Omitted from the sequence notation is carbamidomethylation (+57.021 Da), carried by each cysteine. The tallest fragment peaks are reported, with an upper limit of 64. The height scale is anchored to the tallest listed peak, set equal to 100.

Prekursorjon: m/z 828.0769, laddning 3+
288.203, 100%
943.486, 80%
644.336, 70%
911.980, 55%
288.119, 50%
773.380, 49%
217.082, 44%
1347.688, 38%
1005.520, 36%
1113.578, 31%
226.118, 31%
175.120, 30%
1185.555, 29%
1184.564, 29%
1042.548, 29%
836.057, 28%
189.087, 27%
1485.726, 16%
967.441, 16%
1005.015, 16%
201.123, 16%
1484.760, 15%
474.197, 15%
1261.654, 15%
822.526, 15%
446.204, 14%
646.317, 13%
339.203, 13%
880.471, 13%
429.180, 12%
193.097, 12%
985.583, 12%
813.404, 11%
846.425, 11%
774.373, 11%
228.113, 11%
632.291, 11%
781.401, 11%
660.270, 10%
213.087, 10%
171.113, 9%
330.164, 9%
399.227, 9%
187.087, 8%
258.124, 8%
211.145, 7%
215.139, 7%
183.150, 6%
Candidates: {"SEAWWPQLHSFAVGLEGSPDLR": "confident, 99%"}
Modifications: none | Formula: C114H164N30O33 | Calculated monoisotopic mass: 2481.2077 Da | Share of listed intensity explained: 71% | Cleavages seen: 13 of 21 | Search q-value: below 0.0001 | Stretches of unproven order: S1-E2, P6-L8, S10-F11, G14-L15, G17-D20
Ions assigned: 171.113 (internal AV), 175.120 (y1), 189.087 (a2), 213.087 (internal PD), 217.082 (b2), 226.118 (internal PQ), 258.124 (internal AW), 288.119 (b3), 288.203 (y2), 339.203 (internal PQL), 399.227 (internal VGLE), 446.204 (a4), 474.197 (b4), 644.336 (y6), 660.270 (b5), 773.380 (y7), 846.425 (b15-18(2+)), 911.980 (y17(2+)), 943.486 (y9), 1005.015 (y18(2+)), 1005.520 (y18(2+) iso1), 1042.548 (y10), 1113.578 (y11), 1347.688 (y13), 1484.760 (y14)

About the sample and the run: The sample was digested using trypsin. Instrument = Q Exactive HF; fragmentation = HCD.